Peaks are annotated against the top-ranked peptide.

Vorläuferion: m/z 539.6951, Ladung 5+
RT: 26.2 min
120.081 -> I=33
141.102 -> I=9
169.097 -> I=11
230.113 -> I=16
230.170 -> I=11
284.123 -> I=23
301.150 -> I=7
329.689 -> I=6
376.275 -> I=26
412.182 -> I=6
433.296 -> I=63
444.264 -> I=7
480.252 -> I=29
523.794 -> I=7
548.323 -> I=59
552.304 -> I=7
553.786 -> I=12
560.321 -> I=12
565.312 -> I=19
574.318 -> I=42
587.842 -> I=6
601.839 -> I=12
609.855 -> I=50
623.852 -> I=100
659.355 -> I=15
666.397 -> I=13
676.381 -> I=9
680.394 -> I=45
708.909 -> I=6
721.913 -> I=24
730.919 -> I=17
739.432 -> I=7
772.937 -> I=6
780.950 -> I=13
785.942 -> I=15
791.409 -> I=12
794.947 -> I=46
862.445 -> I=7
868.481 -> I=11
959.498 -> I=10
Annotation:
y1 +K[TMT6plex]: 376.275
y2 +G: 433.296
y3 +N[Deamidated]: 548.323
y4 +Q: 676.381
y5 +D: 791.409
y6 +A: 862.445
y7 +P: 959.498
y7(2+): 480.252
y8(2+) +F: 553.786
b2 +[TMT6plex]-VD: 444.264
b7(2+): 523.794
b8(2+) +T: 574.318
b9(2+) +V: 623.852
b10(2+) +I: 680.394
b11(2+) +T: 730.919
b12(2+) +Q: 794.947
b13(2+) +F: 868.481
y4-NH3: 659.355
b8-H2O(2+): 565.312
b11-H2O(2+): 721.913
b12-H2O(2+): 785.942
int PA-CO: 141.102
int PA: 169.097
int TQ: 230.113
int PAD: 284.123
int PADQ: 412.182
immonium F: 120.081
cleaved tag: 230.170
Top candidate: [TMT6plex]-VDTTRPFTVITQFPADQN[Deamidated]GK[TMT6plex] [very strong, 99%]
Modifications: a TMT 6/10/11-plex tag on the N-terminus, deamidation on N18 and a TMT 6/10/11-plex tag on K20 | Elemental formula: C115[13C]8H194N28[15N]2O37 | Monoisotopic mass: 2693.4430 Da | Explained intensity: 82% | Bond coverage: 14 of 19 | Protein: Glucanase (CTHT_0045780, G0S9G3) | Protein positions: 274-293 | Taxon: Chaetomium thermophilum | Stretches of unproven order: V1-D2, T3-F7

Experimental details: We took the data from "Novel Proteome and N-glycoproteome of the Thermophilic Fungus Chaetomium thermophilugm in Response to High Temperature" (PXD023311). The sample analysed here came from Thermochaetoides thermophila. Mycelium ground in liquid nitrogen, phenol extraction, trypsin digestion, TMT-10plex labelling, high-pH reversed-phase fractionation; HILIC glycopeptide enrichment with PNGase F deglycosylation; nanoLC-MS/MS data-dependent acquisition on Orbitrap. The sample: strain: CGMCC 3.17990; material: mycelium; medium: CCM medium; time: 3 days growth; temperature: 30, 50 and 55 °C mixed in one TMT set; fraction: 8. Protease: trypsin. Instrument and fragmentation method: Q Exactive Plus, HCD.